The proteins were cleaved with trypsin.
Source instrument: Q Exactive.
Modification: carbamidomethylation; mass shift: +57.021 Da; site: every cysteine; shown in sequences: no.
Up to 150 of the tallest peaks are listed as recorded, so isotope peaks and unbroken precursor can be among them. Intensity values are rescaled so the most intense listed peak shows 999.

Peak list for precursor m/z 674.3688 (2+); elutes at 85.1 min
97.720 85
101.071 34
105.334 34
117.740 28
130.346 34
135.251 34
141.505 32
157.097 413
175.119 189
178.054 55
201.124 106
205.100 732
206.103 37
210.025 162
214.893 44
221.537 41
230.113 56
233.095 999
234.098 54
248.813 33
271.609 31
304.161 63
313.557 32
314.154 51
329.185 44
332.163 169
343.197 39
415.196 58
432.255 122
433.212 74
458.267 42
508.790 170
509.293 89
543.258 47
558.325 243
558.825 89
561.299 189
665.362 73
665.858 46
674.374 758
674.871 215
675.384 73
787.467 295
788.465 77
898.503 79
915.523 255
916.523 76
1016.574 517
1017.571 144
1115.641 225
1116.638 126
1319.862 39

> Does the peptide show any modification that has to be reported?
No, nothing to report.

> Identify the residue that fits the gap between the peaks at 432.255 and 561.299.
A gap of 129.044 fits glutamate (E), residue mass 129.043.

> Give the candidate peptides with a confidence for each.
TMVTQLLEKER [0.99]

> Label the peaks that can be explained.
y1 +R: 175.12
y2 +E: 304.16
y3 +K: 432.26
y4 +E: 561.30
y6 +LL: 787.47
y7 +Q: 915.52
y7^2: 458.27
y8 +T: 1016.57
y8^2: 508.79
y9 +V: 1115.64
y9^2: 558.33
b2 +TM: 233.10
b3 +V: 332.16
b4 +T: 433.21
y5-NH3^2: 329.19
y7-NH3: 898.50
b3-H2O: 314.15
b4-H2O: 415.20
b5-H2O: 543.26
a2: 205.10
prec-H2O^2: 665.36
internal VT: 201.12
internal TQ: 230.11
internal TQL: 343.20
Q immonium: 101.07
a2 iso1: 206.10
b2 iso1: 234.10
y8^2 iso1: 509.29
y9^2 iso1: 558.83
prec-H2O^2 iso1: 665.86
y6 iso1: 788.47
y7 iso1: 916.52
y8 iso1: 1017.57
y9 iso1: 1116.64

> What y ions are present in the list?
y1, y2, y3, y4, y6, y7, y8 and y9.

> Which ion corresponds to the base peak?
The m/z 233.095 peak is b2, meaning the first 2 residues (TM), charge 1+.

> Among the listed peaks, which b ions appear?
b2, b3 and b4.